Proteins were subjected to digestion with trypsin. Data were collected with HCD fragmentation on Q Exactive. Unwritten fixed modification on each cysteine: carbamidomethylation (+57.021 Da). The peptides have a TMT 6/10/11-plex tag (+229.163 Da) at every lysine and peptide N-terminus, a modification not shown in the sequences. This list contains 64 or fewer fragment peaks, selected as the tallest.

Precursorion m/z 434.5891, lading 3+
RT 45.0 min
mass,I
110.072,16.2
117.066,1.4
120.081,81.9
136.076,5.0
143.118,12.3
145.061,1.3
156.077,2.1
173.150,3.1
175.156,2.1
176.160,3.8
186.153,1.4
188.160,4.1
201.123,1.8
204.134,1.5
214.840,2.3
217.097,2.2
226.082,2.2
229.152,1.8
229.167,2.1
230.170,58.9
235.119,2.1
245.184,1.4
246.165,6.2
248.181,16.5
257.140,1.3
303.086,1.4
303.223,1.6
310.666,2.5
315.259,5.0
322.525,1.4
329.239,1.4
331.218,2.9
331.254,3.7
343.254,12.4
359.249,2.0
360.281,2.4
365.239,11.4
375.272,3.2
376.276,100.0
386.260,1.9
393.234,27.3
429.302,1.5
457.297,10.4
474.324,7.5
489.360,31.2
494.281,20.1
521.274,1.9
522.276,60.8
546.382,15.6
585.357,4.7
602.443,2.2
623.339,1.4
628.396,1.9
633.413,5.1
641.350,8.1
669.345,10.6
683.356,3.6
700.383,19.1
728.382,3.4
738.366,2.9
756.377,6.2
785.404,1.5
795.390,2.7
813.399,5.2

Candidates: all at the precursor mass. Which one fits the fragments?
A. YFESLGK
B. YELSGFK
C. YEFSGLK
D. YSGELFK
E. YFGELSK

C - YEFSGLK.

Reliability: firm
Marked peaks: 376.276 [y1]; 120.081 [F immonium]; 522.276 [b2]; 230.170 [whole tag]; 489.360 [y2]; 393.234 [b1]; 494.281 [a2]; 546.382 [y3]; 365.239 [a1]; 669.345 [b3]; 641.350 [a3]; 756.377 [b4]; 813.399 [b5]; 633.413 [y4]; 136.076 [Y immonium]; 728.382 [a4]; 738.366 [b4-H2O]; 795.390 [b5-H2O]; 359.249 [y1-NH3]; 785.404 [a5]; 117.066 [int SG-CO]; 245.184 [y2 2+]; 145.061 [int SG]